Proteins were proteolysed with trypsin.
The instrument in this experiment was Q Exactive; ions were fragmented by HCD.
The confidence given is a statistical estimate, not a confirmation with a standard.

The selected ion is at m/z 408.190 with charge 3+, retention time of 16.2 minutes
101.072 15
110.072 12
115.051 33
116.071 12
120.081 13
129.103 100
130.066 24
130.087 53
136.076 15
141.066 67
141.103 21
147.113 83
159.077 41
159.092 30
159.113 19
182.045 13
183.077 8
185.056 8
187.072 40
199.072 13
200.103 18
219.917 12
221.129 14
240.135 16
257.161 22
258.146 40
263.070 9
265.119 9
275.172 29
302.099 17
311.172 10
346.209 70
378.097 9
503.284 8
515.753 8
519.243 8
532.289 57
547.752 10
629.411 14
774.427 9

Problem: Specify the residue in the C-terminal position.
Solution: Lysine, written K.

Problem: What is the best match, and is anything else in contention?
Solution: ADDM[+15.9949]K[+114.0429]WAQK
Reliability: 99%

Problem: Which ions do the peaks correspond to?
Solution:
- y1-H2O+, 129.103
- y1+, 147.113
- y3+, 346.209
- y4+, 532.289
- y1-NH3+, 130.087
- a2+, 159.077
- b2+, 187.072
- y2-NH3+, 258.146
- imm(W), 159.092
- y2+, 275.172
- y2-H2O+, 257.161
- int. AQ, 200.103
- b3+, 302.099
- imm(Q), 101.072
- y5+, 774.427
- int. DDM[+15.9949], 378.097
- int. DM[+15.9949], 263.070